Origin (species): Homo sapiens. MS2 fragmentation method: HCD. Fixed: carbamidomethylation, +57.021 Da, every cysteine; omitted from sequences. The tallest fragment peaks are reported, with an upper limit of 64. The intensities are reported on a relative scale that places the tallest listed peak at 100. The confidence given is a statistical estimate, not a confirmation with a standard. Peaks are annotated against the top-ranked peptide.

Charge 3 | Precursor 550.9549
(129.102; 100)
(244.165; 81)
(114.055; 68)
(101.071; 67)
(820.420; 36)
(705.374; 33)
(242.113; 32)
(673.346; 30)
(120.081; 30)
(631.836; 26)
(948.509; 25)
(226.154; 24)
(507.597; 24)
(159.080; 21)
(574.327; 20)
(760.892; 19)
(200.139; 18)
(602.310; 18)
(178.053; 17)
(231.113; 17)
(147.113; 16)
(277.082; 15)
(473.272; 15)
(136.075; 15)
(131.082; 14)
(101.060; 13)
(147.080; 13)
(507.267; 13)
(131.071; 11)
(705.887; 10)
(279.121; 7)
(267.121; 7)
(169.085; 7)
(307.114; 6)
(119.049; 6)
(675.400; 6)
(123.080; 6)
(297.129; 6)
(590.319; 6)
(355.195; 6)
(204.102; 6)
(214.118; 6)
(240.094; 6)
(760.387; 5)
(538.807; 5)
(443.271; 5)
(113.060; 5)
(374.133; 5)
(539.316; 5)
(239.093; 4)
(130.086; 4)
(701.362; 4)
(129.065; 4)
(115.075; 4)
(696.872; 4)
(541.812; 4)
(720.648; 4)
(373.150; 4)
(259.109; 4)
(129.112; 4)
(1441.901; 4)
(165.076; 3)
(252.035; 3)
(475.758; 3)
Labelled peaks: 147.113 y1 +K, 244.165 y2 +P, 473.272 y4 +TQ, 602.310 y5 +E, 673.346 y6 +A, 820.420 y7 +F, 948.509 y8 +K, 538.807 y9++ +K, 574.327 y10++ +A, 631.836 y11++ +D, 705.374 y12++ +F, 114.055 b1 +[+42.0106]-A, 242.113 b2 +Q, 129.102 y1-H2O, 130.086 y1-NH3, 226.154 y2-H2O, 355.195 y3-NH3, 760.387 y13-H2O++, 760.892 y13-NH3++, 214.118 a2, 200.139 int AK, 101.071 imm Q, 120.081 imm F
Best match: [+42.0106]-AQFDAKKFAETQPK
Assignment confidence: high
Chemical formula: C75H115N19O23
Calculated monoisotopic mass: 1649.8413 Da
Precursor error: +0.9 ppm
Source protein: Elongation factor 1-gamma (EEF1G, P26641)
Protein positions: 214-227
Taxon: Homo sapiens
Order not shown by the fragments: T11-Q12